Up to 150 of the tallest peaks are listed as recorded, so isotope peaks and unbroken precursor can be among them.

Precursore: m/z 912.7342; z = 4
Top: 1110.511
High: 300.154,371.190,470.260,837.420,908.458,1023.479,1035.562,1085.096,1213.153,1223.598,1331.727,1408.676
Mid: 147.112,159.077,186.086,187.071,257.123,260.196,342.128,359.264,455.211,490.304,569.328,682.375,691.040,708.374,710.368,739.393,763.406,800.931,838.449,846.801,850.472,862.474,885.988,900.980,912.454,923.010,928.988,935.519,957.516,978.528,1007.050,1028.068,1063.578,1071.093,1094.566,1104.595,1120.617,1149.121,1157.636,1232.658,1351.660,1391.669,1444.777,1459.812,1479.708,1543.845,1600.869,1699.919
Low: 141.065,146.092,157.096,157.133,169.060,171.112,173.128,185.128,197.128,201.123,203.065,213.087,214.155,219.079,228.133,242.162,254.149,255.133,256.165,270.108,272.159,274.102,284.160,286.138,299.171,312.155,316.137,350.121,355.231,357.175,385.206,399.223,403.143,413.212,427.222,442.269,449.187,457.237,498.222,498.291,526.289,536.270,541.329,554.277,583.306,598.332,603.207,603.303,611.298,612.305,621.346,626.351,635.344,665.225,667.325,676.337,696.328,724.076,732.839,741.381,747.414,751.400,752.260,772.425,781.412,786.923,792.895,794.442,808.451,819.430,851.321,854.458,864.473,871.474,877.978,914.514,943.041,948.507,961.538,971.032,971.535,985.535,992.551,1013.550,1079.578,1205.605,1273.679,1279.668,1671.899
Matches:
* DALAVVGDIIHQVKPDEIVGVAGQLSDAESMMVLK [firm, 99%]
Monoisotopic mass: 3646.8950 Da | Error: +3.5 ppm | Intensity explained: 72% | Cleavages seen: 31 of 34 | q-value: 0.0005 | Observed mass: 3646.908 Da
Peak identities: y1 at 147.112; y2 at 260.196; y3 at 359.264; y4 at 490.304; y5 at 621.346; y6 at 708.374; y7 at 837.420; y8 at 908.458; y9 at 1023.479; y10 at 1110.511; y11 at 1223.598; y12 at 1351.660; y12++ at 676.337; y13 at 1408.676; y14 at 1479.708; b2 at 187.071; b3 at 300.154; b4 at 371.190; b5 at 470.260; b6 at 569.328; b7 at 626.351; b8 at 741.381; b9 at 854.458; b11 at 1104.595; b12 at 1232.658; b13 at 1331.727; b14 at 1459.812; b16 at 1671.899; b17++ at 900.980; b18++ at 957.516; b19++ at 1007.050; b20++ at 1035.562; b21++ at 1085.096; b22++ at 1120.617; b22+++ at 747.414; b23++ at 1149.121; b24++ at 1213.153; b25+++ at 846.801; y11-H2O++ at 603.303; y12-H2O++ at 667.325; y13-NH3++ at 696.328; b2-H2O at 169.060; b18-H2O++ at 948.507; a2 at 159.077; a3 at 272.159; a6 at 541.329; internal-VG at 157.096; internal-AL-CO at 157.133; internal-AV at 171.112; internal-LS-CO at 173.128; internal-AL at 185.128; internal-GQ at 186.086; internal-LS at 201.123; internal-SD at 203.065; internal-PD at 213.087; internal-SM at 219.079; internal-QV at 228.133; internal-ALA at 256.165; internal-AGQ at 257.123; internal-SDA at 274.102; internal-GDI at 286.138; internal-GQL at 299.171; internal-PDE at 342.128; internal-SMM at 350.121; internal-ALAV at 355.231; internal-VGDI at 385.206; internal-GDII at 399.223; internal-SDAE at 403.143; internal-SMMV at 449.187; internal-PDEI at 455.211; internal-PDEIV at 554.277; internal-PDEIVG at 611.298; internal-PDEIVG isotope at 612.305

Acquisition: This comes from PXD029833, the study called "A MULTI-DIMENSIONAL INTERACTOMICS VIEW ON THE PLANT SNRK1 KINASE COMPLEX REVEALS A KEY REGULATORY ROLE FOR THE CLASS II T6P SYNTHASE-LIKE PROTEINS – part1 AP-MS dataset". The sample under study is from Arabidopsis thaliana. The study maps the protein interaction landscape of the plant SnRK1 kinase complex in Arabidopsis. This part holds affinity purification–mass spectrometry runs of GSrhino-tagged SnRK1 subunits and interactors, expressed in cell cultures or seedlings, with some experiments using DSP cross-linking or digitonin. enzyme=trypsin.